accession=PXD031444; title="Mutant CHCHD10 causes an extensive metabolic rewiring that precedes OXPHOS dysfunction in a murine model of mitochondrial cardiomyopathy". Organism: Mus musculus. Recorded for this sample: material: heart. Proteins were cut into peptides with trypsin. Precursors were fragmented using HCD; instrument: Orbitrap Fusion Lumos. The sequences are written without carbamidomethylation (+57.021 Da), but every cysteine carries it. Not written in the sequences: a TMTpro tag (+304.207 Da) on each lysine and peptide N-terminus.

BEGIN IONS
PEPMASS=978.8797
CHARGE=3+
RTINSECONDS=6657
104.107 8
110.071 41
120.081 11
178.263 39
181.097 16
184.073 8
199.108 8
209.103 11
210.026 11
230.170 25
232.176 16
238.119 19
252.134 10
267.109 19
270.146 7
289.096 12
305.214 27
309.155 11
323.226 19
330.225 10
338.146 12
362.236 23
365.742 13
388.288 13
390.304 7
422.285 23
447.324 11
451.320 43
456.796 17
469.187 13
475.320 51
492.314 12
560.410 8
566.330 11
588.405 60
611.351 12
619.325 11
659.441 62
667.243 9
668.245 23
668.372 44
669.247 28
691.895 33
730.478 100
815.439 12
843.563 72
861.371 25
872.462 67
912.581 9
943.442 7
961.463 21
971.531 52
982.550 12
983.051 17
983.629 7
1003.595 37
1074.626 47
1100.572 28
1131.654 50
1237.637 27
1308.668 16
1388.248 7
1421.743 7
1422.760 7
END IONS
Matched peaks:
- y1 +K, 451.320
- y2 +C, 611.351
- y3 +G, 668.372
- y4 +F, 815.439
- y5 +G, 872.462
- y6 +V, 971.531
- y7 +E, 1100.572
- y8 +H, 1237.637
- y8++, 619.325
- y9 +A, 1308.668
- y10 +L, 1421.743
- b1 +G, 362.236
- b2 +L, 475.320
- b3 +I, 588.405
- b4 +A, 659.441
- b5 +A, 730.478
- b6 +I, 843.563
- b7 +C, 1003.595
- b8 +A, 1074.626
- b9 +G, 1131.654
- b17++, 982.550
- a2, 447.324
- a3, 560.410
- internal-PT-H2O, 181.097
- internal-PT, 199.108
- internal-AH, 209.103
- internal-PTA-H2O, 252.134
- internal-HE, 267.109
- internal-PTA, 270.146
- internal-CAG, 289.096
- internal-AHE, 338.146
- Imm-H, 110.071
- Imm-F, 120.081
- tag ion, 305.214
- b17++ isotope, 983.051
Sequences that fit: {"GLIAAICAGPTALLAHEVGFGCK": "almost certain"}
Modified residues: only the fixed ones
Chemical formula: C119[13C]14H218N30[15N]4O35S2
Calculated mass: 2933.6116 Da
Precursor error: +1.9 ppm
Intensity explained: 70%
Bond coverage: 19 of 22
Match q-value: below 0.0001
Protein: Parkinson disease protein 7 homolog (Park7, Q99LX0)
Residues: 100-122
Protein's organism: Mus musculus
Order not shown by the fragments: P10-L13